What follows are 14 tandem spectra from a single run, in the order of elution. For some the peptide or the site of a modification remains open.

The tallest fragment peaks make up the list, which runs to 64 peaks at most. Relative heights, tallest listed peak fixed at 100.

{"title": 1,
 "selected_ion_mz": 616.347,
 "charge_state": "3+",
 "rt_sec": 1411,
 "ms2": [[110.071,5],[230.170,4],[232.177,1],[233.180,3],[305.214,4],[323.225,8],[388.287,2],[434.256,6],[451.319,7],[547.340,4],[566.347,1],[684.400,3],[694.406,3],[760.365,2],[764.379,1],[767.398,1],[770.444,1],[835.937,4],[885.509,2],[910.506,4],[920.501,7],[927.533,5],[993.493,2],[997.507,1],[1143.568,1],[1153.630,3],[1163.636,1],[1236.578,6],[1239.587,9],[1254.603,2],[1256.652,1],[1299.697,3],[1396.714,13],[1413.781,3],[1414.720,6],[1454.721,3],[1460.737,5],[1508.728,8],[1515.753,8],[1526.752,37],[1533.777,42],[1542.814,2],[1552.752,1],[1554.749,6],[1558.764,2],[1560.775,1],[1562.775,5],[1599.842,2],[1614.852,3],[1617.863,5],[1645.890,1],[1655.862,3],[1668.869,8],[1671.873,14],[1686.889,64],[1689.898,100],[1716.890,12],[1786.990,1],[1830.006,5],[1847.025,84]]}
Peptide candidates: {"(+304.21)-ELHSRPEQDK(+304.21)": "strong"}
Matched intensity: 27%
Source protein: Dynactin subunit 2 (Dctn2, Q6AYH5)
Peak labels: [(1847.03, "parent"), (1396.71, "b9"), (451.32, "y1"), (920.50, "y5"), (434.26, "b1"), (110.07, "Imm-H"), (927.53, "b5"), (305.21, "intact tag"), (910.51, "b5-17"), (547.34, "b2"), (1413.78, "y9"), (1153.63, "b7"), (684.40, "b3"), (694.41, "y3"), (566.35, "y2"), (1163.64, "y7")]

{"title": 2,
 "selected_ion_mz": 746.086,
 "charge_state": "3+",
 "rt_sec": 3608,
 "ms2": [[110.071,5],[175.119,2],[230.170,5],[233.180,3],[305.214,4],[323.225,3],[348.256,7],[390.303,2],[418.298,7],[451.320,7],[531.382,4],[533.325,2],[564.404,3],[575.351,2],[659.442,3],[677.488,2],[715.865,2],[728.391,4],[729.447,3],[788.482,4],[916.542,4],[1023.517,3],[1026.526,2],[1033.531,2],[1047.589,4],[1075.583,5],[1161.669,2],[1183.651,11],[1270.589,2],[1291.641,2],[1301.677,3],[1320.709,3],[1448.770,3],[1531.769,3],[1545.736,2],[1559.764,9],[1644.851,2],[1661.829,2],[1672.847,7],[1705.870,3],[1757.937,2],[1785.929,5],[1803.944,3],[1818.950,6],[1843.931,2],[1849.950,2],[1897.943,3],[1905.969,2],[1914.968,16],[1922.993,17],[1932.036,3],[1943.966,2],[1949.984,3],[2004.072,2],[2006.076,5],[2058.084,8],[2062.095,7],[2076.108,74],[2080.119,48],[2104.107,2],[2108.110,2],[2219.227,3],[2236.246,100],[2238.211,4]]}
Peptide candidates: {"(+304.21)-LIQEQHPEEELIK(+304.21) + a sodium ion in place of a proton (+21.982 Da) (site open)": "strong"}
Peak labels: [(2236.25, "parent"), (1183.65, "y7"), (1559.76, "b10"), (1672.85, "b11"), (418.30, "b1"), (451.32, "y1"), (1818.95, "y12"), (1785.93, "b12"), (110.07, "Imm-H"), (788.48, "b4"), (531.38, "b2"), (305.21, "intact tag"), (916.54, "b5"), (1705.87, "y11"), (1320.71, "y8"), (1448.77, "y9"), (1301.68, "b8"), (564.40, "y2"), (659.44, "b3"), (1531.77, "a10"), (1644.85, "a11"), (390.30, "a1"), (677.49, "y3"), (715.87, "b9^2"), (1757.94, "a12")]

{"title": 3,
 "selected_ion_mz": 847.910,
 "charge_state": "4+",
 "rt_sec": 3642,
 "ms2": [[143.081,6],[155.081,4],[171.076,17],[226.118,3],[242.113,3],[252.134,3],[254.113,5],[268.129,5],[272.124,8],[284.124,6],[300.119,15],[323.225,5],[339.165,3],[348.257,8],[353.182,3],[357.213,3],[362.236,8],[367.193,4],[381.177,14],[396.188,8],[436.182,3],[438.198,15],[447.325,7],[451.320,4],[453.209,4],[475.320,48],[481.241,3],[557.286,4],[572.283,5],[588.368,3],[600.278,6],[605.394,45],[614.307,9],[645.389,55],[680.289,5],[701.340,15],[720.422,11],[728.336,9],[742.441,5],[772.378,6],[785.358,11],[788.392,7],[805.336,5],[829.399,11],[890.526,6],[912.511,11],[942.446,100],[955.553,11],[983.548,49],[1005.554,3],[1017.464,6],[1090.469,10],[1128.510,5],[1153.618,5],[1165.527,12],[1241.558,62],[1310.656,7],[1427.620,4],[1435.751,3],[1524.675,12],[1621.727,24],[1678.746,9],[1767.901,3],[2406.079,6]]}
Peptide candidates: {"(+304.21)-GLP(+15.99)GPP(+15.99)GAP(+15.99)GPQGFQGPPGEP(+15.99)GEP(+15.99)GASGPMGPR": "moderate"}
Peak labels: [(942.45, "y10"), (1241.56, "y13"), (645.39, "b4"), (983.55, "b8"), (475.32, "b2"), (1621.73, "y17"), (171.08, "internal-P(+15.99)G"), (438.20, "internal-P(+15.99)GPP(+15.99)G"), (300.12, "internal-GEP(+15.99)"), (701.34, "y7"), (381.18, "internal-P(+15.99)GPP(+15.99)"), (1524.68, "y16"), (955.55, "a8"), (912.51, "b7"), (829.40, "y9"), (1678.75, "y18"), (614.31, "y6"), (396.19, "internal-P(+15.99)GPQ"), (362.24, "b1"), (447.33, "a2"), (772.38, "y8"), (2406.08, "y25"), (143.08, "internal-P(+15.99)G-28"), (284.12, "internal-PGE"), (600.28, "internal-P(+15.99)GPQGF"), (268.13, "internal-P(+15.99)GP"), (1128.51, "y12"), (742.44, "b5"), (1153.62, "b10"), (155.08, "internal-GP"), (557.29, "y5"), (1427.62, "y15"), (453.21, "internal-P(+15.99)GPQG"), (339.17, "internal-PP(+15.99)GA"), (588.37, "b3"), (242.11, "internal-P(+15.99)GA"), (1767.90, "b16"), (1435.75, "b13"), (226.12, "internal-PQ"), (252.13, "internal-GPP")]

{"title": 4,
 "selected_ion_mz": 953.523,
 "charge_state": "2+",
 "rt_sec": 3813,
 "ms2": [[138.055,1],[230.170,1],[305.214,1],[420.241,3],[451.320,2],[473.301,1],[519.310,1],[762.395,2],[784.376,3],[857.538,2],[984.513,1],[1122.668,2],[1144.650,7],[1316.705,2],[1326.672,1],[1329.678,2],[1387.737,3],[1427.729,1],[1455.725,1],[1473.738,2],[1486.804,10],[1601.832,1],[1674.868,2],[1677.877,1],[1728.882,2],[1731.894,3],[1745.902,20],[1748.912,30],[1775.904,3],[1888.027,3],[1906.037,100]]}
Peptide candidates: {"(+304.21)-DVAGDASESALLK(+304.21) and a sodium ion in place of a proton (+21.982 Da), position not fixed by the fragments": "weak"}
Peak labels: [(1906.04, "parent"), (1486.80, "y12"), (1144.65, "y8"), (420.24, "b1"), (1387.74, "y11"), (762.40, "b5"), (451.32, "y1"), (1316.71, "y10"), (1455.73, "b12"), (519.31, "b2"), (305.21, "intact tag"), (1427.73, "a12")]

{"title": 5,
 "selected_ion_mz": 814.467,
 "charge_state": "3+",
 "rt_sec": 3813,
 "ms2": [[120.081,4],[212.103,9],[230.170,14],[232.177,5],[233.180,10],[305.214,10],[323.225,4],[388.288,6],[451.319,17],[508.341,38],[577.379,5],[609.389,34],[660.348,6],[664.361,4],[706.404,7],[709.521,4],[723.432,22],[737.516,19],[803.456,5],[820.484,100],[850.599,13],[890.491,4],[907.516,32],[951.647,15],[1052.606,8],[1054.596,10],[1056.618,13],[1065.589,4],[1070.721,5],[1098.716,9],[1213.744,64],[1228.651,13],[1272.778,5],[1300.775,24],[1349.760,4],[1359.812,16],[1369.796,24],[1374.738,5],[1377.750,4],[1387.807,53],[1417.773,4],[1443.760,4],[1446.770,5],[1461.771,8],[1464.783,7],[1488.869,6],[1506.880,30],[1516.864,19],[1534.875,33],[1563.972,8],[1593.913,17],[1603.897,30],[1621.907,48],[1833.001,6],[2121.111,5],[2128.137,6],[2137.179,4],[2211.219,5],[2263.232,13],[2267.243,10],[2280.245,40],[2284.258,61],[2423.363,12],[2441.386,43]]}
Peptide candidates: {"(+304.21)-K(+304.21)LTFDSSFSPNTGK(+304.21)": "very strong"}
Matched intensity: 72%
Source protein: Non-selective voltage-gated ion channel VDAC1 (Vdac1, Q9Z2L0)
Peak labels: [(820.48, "y5"), (1213.74, "b5"), (1387.81, "b7"), (1621.91, "b9"), (2441.39, "parent"), (508.34, "y2"), (609.39, "y3"), (1534.88, "b8"), (907.52, "y6"), (1506.88, "a8"), (1603.90, "b9-18"), (1369.80, "b7-18"), (1300.78, "b6"), (723.43, "y4"), (737.52, "b1"), (1516.86, "b8-18"), (451.32, "y1"), (1593.91, "a9"), (1359.81, "a7"), (951.65, "b3"), (850.60, "b2"), (1228.65, "y9"), (305.21, "intact tag"), (1098.72, "b4"), (212.10, "internal-PN"), (706.40, "y4-17"), (1833.00, "b11"), (803.46, "y5-17"), (1070.72, "a4"), (1272.78, "a6"), (120.08, "Imm-F"), (709.52, "a1"), (890.49, "y6-17")]

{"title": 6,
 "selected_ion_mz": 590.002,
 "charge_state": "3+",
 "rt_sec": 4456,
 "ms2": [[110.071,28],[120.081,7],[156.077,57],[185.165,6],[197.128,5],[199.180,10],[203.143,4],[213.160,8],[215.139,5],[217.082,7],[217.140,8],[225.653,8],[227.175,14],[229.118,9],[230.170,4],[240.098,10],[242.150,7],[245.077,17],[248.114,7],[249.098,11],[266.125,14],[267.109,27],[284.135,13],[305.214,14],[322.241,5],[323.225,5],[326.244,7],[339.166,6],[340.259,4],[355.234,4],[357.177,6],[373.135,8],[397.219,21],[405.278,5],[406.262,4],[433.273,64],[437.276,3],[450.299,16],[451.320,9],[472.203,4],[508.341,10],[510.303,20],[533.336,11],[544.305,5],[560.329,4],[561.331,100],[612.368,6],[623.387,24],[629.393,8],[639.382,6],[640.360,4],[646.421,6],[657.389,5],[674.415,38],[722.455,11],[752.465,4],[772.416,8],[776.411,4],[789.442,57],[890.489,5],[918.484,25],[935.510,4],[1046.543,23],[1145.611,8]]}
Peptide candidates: {"(+304.21)-QQLDEQVLLLQH": "very strong"}
Matched intensity: 81%
Peak labels: [(561.33, "b2"), (433.27, "b1"), (789.44, "b4"), (156.08, "y1"), (674.42, "b3"), (110.07, "Imm-H"), (267.11, "y2-17"), (918.48, "b5"), (623.39, "y5"), (1046.54, "b6"), (397.22, "y3"), (510.30, "y4"), (245.08, "internal-DE"), (227.18, "internal-LL"), (266.13, "y2-18"), (305.21, "intact tag"), (284.14, "y2"), (533.34, "a2"), (722.46, "y6"), (199.18, "internal-LL-28"), (229.12, "internal-LD"), (373.14, "internal-DEQ"), (772.42, "b4-17"), (213.16, "internal-VL"), (1145.61, "b7"), (217.08, "internal-DE-28"), (326.24, "internal-VLL"), (242.15, "internal-QL"), (646.42, "a3"), (357.18, "internal-QLD"), (185.17, "internal-VL-28"), (405.28, "a1"), (544.31, "b2-17"), (657.39, "b3-17"), (890.49, "a5"), (355.23, "internal-LLQ"), (472.20, "internal-DEQV"), (340.26, "internal-LLL")]

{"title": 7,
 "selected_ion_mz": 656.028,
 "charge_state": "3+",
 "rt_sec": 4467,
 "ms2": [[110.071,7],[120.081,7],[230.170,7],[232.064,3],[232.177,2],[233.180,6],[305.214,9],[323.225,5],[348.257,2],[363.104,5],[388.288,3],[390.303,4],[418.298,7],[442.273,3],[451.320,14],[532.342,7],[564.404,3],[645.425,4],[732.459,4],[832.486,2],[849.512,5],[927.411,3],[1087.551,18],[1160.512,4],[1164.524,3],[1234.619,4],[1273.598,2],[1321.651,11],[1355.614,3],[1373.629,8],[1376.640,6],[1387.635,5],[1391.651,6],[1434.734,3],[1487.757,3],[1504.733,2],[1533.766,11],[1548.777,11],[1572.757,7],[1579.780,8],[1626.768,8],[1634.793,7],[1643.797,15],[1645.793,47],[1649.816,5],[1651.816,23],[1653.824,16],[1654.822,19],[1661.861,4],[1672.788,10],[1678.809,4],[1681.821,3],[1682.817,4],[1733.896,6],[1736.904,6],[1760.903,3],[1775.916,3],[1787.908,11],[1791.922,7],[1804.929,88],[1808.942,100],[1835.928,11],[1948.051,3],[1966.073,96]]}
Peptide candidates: {"(+304.21)-ARISFNLGAAEEVER": "weak"}
Peak labels: [(1966.07, "parent"), (1087.55, "y10"), (1321.65, "y12"), (305.21, "intact tag"), (120.08, "Imm-F"), (323.23, "b3^2"), (1234.62, "y11"), (1434.73, "y13"), (348.26, "a1")]

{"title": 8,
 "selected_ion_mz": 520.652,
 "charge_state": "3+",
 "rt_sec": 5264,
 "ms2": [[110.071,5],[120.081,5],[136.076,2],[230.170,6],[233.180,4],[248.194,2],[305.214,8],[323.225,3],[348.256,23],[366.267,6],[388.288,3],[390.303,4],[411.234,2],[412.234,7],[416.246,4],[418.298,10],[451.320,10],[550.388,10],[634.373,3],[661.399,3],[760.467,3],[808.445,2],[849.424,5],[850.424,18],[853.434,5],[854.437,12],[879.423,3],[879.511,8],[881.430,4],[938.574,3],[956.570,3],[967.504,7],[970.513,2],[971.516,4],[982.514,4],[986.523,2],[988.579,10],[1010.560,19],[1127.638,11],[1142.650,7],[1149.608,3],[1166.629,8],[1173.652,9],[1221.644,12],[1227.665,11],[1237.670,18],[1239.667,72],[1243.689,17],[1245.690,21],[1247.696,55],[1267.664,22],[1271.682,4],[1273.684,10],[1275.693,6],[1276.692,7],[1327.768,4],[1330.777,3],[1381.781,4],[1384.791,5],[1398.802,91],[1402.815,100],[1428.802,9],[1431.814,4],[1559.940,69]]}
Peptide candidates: {"(+304.21)-LWGVIDVK(+304.21) plus a sodium ion in place of a proton (+21.982 Da), site not determined": "weak"}
Peak labels: [(1559.94, "parent"), (1010.56, "b6"), (418.30, "b1"), (451.32, "y1"), (550.39, "y2"), (305.21, "intact tag"), (1142.65, "y7"), (390.30, "a1"), (661.40, "b3"), (956.57, "y6"), (760.47, "b4")]

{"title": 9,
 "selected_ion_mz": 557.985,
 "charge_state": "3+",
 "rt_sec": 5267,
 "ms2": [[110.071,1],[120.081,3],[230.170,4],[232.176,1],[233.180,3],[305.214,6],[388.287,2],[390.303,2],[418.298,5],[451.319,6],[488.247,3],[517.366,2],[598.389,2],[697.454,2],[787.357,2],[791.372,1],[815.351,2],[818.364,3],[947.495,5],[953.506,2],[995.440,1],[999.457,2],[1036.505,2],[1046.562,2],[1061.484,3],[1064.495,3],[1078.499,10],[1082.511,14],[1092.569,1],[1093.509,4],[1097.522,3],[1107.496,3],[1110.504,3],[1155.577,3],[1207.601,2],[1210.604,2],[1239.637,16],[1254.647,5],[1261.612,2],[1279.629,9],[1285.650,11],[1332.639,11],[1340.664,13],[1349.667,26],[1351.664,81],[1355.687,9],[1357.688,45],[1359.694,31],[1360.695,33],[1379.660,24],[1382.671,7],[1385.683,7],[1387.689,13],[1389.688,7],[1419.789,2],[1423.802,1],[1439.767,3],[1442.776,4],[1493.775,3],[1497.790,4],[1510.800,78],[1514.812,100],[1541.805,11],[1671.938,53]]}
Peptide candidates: {"(+304.21)-LVFC(+57.02)EVFK(+304.21) and a sodium ion in place of a proton (+21.982 Da), position not fixed by the fragments": "weak"}
Peak labels: [(1671.94, "parent"), (305.21, "intact tag"), (451.32, "y1"), (418.30, "b1"), (1254.65, "y7"), (1155.58, "y6"), (120.08, "Imm-F"), (517.37, "b2"), (697.45, "y3"), (390.30, "a1"), (598.39, "y2")]

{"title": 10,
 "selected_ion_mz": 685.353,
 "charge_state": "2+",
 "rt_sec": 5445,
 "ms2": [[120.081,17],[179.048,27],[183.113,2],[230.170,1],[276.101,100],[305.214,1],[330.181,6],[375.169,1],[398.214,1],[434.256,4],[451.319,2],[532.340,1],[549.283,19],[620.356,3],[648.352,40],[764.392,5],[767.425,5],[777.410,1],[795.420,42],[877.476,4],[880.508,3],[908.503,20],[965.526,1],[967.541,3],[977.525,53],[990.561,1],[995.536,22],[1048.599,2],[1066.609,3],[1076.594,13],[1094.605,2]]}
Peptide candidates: {"(+304.21)-EDVFLSVPC(+57.02)": "very strong"}
Matched intensity: 93%
Peak labels: [(276.10, "y2"), (977.53, "b6-18"), (795.42, "b4"), (648.35, "b3"), (179.05, "y1"), (995.54, "b6"), (908.50, "b5"), (549.28, "b2"), (120.08, "Imm-F"), (1076.59, "b7-18"), (767.43, "a4"), (434.26, "b1"), (620.36, "a3"), (967.54, "a6"), (880.51, "a5"), (1066.61, "a7"), (1094.61, "b7"), (375.17, "y3"), (305.21, "intact tag"), (777.41, "b4-18")]

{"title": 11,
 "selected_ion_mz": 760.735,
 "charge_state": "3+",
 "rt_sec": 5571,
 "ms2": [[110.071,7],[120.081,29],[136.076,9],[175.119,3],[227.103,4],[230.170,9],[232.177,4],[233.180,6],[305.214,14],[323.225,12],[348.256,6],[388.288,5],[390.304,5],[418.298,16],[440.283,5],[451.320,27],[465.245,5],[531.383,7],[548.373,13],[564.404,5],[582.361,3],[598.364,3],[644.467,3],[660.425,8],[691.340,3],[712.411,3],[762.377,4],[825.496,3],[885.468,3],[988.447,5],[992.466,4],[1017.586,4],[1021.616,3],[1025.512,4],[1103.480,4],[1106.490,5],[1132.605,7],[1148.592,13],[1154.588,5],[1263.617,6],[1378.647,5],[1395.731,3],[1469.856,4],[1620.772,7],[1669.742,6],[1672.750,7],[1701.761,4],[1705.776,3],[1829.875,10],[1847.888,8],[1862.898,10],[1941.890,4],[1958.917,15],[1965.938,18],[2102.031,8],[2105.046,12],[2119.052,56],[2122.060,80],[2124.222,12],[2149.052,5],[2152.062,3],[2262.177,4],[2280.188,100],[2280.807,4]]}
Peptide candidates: {"(+304.21)-ILELEDDIQTMSDK(+304.21) with a sodium ion in place of a proton (+21.982 Da) (unlocalised)": "strong"}
Source protein: Calcium-binding and coiled-coil domain-containing protein 1 (Calcoco1, Q66HR5)
Peak labels: [(2280.19, "parent"), (451.32, "y1"), (418.30, "b1"), (305.21, "intact tag"), (1829.88, "b13"), (1862.90, "y13"), (660.43, "b3"), (1620.77, "y11"), (531.38, "b2"), (1263.62, "y8"), (390.30, "a1"), (1154.59, "b7"), (1378.65, "y9"), (1017.59, "b6"), (1395.73, "b9"), (885.47, "y5")]

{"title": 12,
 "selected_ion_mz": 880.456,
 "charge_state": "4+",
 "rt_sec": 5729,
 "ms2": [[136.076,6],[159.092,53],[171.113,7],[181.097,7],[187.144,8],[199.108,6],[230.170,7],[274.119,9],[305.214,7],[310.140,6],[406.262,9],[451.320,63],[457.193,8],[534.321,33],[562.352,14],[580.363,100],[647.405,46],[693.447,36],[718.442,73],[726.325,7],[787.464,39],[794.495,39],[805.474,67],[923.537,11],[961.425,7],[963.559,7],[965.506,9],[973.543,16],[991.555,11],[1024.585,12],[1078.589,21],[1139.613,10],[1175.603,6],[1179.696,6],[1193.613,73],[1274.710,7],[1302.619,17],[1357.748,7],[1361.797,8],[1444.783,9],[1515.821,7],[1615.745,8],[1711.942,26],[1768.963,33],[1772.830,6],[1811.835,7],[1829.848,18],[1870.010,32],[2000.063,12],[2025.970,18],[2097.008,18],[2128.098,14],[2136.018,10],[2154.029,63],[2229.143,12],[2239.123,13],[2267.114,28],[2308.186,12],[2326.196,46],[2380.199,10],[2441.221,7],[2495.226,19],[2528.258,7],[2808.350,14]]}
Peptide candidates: {"(+304.21)-TQLASWSDPTEETGPVAGILDTETLEK(+304.21) with a sodium ion in place of a proton (+21.982 Da); the site is not settled": "strong"}
Source protein: Plectin (Plec, P30427)
Peak labels: [(580.36, "y2"), (718.44, "b4"), (1193.61, "b8"), (805.47, "b5"), (2154.03, "b18"), (451.32, "y1"), (159.09, "Imm-W"), (2326.20, "y19"), (647.41, "b3"), (794.50, "y4"), (787.46, "b5-18"), (693.45, "y3"), (534.32, "b2"), (2267.11, "b19"), (1078.59, "b7"), (2495.23, "b21"), (1829.85, "b14"), (2025.97, "b16"), (2097.01, "b17"), (973.54, "b6-18"), (2128.10, "y17"), (2808.35, "b24-18"), (562.35, "y2-18"), (2239.12, "a19"), (2229.14, "y18"), (2308.19, "y19-18"), (1024.59, "y6"), (991.56, "b6"), (923.54, "y5"), (2380.20, "b20"), (2136.02, "b18-18"), (1139.61, "y7"), (274.12, "internal-SW"), (406.26, "b1"), (2441.22, "y20"), (2528.26, "y21"), (181.10, "internal-PT-18"), (305.21, "intact tag"), (171.11, "internal-VA"), (1811.84, "b14-18"), (963.56, "a6"), (199.11, "internal-PT"), (1175.60, "b8-18"), (1772.83, "b13")]

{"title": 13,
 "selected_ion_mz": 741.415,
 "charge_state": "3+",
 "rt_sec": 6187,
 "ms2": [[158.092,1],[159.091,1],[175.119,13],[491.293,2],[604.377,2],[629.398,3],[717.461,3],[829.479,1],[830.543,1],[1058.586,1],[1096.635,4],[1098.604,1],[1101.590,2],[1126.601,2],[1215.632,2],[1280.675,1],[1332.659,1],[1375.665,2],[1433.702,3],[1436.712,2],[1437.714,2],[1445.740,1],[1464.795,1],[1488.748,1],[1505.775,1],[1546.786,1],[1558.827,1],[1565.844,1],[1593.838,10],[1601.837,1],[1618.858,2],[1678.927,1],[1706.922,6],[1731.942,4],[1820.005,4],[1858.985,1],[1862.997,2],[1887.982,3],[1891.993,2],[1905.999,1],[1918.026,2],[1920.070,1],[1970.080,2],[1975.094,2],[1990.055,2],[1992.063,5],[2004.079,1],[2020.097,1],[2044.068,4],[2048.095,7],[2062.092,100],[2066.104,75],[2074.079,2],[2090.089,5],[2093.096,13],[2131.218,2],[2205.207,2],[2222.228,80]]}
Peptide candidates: not identified

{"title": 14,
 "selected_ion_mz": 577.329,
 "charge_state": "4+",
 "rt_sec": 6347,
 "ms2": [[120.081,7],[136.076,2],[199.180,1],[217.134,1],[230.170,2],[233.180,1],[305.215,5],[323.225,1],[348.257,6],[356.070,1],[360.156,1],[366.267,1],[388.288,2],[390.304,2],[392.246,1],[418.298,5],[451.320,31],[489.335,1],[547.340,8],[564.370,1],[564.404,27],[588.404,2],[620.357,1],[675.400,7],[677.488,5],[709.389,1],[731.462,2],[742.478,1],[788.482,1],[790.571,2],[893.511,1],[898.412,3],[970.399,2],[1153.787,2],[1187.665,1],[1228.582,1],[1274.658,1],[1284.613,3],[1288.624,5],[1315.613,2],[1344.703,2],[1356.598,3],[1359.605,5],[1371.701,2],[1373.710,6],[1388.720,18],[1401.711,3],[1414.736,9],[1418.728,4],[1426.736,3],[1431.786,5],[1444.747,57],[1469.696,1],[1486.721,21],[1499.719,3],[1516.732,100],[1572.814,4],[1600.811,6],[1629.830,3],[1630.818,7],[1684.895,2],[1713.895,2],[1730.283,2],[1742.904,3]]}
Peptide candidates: {"(+304.21)-IEQLSPFPFDLLLK(+304.21) with a calcium ion in place of two protons (+37.947 Da) (unlocalised)": "strong"}
Peak labels: [(1516.73, "b10"), (451.32, "y1"), (564.40, "y2"), (547.34, "b2"), (675.40, "b3"), (120.08, "Imm-F"), (418.30, "b1"), (305.22, "intact tag"), (677.49, "y3"), (1431.79, "y9"), (1629.83, "b11"), (1742.90, "b12"), (790.57, "y4"), (390.30, "a1"), (1187.67, "y7"), (788.48, "b4")]

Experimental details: Sample origin: Rattus norvegicus. The protease used was trypsin. Acquired on Q Exactive HF.